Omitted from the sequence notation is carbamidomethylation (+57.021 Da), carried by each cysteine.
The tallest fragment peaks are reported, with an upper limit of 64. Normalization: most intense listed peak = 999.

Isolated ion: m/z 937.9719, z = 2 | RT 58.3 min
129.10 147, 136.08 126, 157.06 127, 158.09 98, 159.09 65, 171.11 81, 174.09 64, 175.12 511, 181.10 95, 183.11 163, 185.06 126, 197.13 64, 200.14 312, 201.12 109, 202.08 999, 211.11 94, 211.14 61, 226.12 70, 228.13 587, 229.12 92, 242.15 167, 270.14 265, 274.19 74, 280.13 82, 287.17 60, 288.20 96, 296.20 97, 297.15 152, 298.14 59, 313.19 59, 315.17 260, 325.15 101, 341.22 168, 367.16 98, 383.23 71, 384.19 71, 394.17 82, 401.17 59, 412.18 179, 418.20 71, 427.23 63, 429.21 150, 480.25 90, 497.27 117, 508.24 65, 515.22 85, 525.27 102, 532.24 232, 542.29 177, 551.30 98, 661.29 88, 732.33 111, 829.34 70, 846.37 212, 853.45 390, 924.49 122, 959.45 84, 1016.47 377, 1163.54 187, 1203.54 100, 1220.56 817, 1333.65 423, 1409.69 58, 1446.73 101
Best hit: SNLNLLGFGINAENNER
Probability correct: 0.99
Modifications: none; Molecular formula: C79H127N25O28; Calculated mass: 1873.9282 Da; Matched intensity: 67%; Neutral mass: 1873.929 Da; Specificity: one end was not made by the enzyme
Ion assignments:
129.10 147 = unassigned, 136.08 126 = unassigned, 157.06 127 = unassigned, 158.09 98 = y1-17, 159.09 65 = unassigned, 171.11 81 = int. LG, 174.09 64 = a2, 175.12 511 = y1, 181.10 95 = unassigned, 183.11 163 = unassigned, 185.06 126 = b2-17, 197.13 64 = unassigned, 200.14 312 = int. NL-28, 201.12 109 = unassigned, 202.08 999 = b2, 211.11 94 = unassigned, 211.14 61 = unassigned, 226.12 70 = unassigned, 228.13 587 = int. NL, 229.12 92 = unassigned, 242.15 167 = unassigned, 270.14 265 = unassigned, 274.19 74 = unassigned, 280.13 82 = unassigned, 287.17 60 = a3, 288.20 96 = unassigned, 296.20 97 = unassigned, 297.15 152 = b3-18, 298.14 59 = b3-17, 313.19 59 = unassigned, 315.17 260 = b3, 325.15 101 = unassigned, 341.22 168 = int. LNL, 367.16 98 = unassigned, 383.23 71 = unassigned, 384.19 71 = unassigned, 394.17 82 = unassigned, 401.17 59 = unassigned, 412.18 179 = b4-17, 418.20 71 = y3, 427.23 63 = unassigned, 429.21 150 = b4, 480.25 90 = unassigned, 497.27 117 = unassigned, 508.24 65 = unassigned, 515.22 85 = y4-17, 525.27 102 = b5-17, 532.24 232 = y4, 542.29 177 = b5, 551.30 98 = unassigned, 661.29 88 = y5, 732.33 111 = y6, 829.34 70 = y7-17, 846.37 212 = y7, 853.45 390 = unassigned, 924.49 122 = unassigned, 959.45 84 = y8, 1016.47 377 = y9, 1163.54 187 = y10, 1203.54 100 = y11-17, 1220.56 817 = y11, 1333.65 423 = y12, 1409.69 58 = unassigned, 1446.73 101 = y13

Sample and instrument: The digestion used trypsin. Fragmented by HCD.